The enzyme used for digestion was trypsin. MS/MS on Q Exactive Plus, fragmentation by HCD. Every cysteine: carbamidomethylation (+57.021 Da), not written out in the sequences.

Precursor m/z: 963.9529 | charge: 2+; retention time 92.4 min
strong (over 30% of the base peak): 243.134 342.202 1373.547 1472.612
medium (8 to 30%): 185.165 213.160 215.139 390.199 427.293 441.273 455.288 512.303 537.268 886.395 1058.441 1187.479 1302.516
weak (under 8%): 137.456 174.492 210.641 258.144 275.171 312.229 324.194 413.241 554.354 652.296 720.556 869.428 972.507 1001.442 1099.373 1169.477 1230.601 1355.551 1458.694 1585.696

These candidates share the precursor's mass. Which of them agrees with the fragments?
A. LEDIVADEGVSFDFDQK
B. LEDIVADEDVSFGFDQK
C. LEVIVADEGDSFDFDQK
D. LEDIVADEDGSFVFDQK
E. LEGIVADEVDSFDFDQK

Choice C (LEVIVADEGDSFDFDQK).

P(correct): 0.99
Marked peaks: internal-VI-CO 185.165, internal-VI 213.160, a2 215.139, b2 243.134, y2-NH3 258.144, y2 275.171, internal-VIV 312.229, b3-H2O 324.194, b3 342.202, y3 390.199, a4 427.293, internal-EVIV 441.273, b4 455.288, y4 537.268, b5 554.354, y5 652.296, y7 886.395, y9 1058.441, y10-H2O 1169.477, y10 1187.479, y11 1302.516, y12-H2O 1355.551, y12 1373.547, y13 1472.612, y14 1585.696